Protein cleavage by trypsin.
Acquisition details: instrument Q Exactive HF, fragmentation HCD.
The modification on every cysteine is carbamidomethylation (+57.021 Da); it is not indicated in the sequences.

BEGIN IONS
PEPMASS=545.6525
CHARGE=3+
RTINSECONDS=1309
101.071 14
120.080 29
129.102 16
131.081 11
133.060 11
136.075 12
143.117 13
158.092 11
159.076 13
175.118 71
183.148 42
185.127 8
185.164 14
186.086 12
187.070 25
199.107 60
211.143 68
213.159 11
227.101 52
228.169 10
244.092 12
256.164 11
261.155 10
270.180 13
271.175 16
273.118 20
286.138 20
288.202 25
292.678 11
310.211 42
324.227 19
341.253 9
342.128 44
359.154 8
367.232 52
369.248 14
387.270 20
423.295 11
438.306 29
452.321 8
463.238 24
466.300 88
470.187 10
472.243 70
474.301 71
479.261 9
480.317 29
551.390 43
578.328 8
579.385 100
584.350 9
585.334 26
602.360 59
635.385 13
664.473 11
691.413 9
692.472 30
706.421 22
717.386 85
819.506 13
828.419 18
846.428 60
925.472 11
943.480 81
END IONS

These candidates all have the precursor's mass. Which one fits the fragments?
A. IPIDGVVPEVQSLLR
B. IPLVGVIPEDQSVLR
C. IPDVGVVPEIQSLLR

B
Matched b and y ions: 4 for A, 15 for B and 3 for C.

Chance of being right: 0.99
Marked peaks: b6 at 579.39, internal PLVGV at 466.30, y6 at 717.39, y8 at 943.48, y1 at 175.12, y4 at 474.30, y8++ at 472.24, b2 at 211.14, internal PE-CO at 199.11, y7 at 846.43, y5 at 602.36, internal PE at 227.10, internal PLVG at 367.23, internal PED at 342.13, a6 at 551.39, a2 at 183.15, internal PLV at 310.21, b7 at 692.47, b5 at 480.32, y5-NH3 at 585.33, y2 at 288.20, y8-H2O++ at 463.24, y3 at 387.27, b3 at 324.23, y7-H2O at 828.42, y2-NH3 at 271.18, internal LV-CO at 185.16, internal LVGV at 369.25, Q immonium at 101.07, internal LVG at 270.18, internal DQ at 244.09, internal VGV at 256.16, b4 at 423.30, y8-H2O at 925.47, y5-H2O++ at 292.68, y1-NH3 at 158.09, internal LV at 213.16, a7 at 664.47, internal PEDQ at 470.19, y5-H2O at 584.35, a5 at 452.32